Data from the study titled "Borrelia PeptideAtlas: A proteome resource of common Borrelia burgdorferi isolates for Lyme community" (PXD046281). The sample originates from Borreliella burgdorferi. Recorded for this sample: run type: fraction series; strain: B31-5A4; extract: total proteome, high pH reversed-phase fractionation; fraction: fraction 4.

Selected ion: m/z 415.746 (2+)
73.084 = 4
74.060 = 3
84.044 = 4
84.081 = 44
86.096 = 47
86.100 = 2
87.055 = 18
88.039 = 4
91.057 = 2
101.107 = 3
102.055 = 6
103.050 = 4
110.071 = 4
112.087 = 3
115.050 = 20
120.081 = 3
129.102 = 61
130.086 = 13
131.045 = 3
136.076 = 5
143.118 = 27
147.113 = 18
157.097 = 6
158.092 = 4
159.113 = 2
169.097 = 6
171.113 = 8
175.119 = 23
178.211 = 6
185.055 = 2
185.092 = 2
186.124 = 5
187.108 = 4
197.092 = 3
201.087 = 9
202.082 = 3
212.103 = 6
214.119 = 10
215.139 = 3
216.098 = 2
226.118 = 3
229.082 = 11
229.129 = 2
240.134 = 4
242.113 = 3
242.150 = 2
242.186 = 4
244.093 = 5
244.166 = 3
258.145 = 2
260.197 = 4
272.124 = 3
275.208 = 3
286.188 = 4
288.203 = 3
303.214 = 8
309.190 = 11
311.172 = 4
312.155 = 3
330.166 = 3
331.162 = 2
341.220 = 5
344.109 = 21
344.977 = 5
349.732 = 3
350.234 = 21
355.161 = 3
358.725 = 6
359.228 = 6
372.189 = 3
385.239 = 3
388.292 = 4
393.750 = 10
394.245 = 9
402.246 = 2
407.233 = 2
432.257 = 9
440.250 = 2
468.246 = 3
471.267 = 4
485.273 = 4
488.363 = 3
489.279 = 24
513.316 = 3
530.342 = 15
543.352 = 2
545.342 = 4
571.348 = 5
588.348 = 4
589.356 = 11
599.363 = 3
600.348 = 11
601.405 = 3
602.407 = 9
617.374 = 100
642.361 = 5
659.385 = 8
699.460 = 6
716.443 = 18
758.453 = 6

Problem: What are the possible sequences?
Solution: NVKRN(+0.98)AK - 0.98

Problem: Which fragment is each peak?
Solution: {"y1": 147.113, "y4": 489.279, "y5": 617.374, "y5^2": 309.190, "y6": 716.443, "y6^2": 358.725, "b2": 214.119, "y1-H2O": 129.102, "y1-NH3": 130.086, "y4-H2O": 471.267, "y5-NH3": 600.348, "b2-NH3": 197.092, "a1": 87.055, "a2": 186.124, "p-NH3^2": 407.233, "imm K-NH3": 84.081, "imm K": 101.107, "imm R-NH3": 112.087}

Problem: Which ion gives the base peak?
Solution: The peak at m/z 617.374 is assigned to y5, which represents the last 5 residues (KRNAK), charge 1+.

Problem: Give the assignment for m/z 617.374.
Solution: Peak m/z 617.374 -> y5: the last 5 residues (KRNAK), charge 1+.

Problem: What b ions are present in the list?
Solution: b2.

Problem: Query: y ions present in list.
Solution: y1, y4, y5 and y6.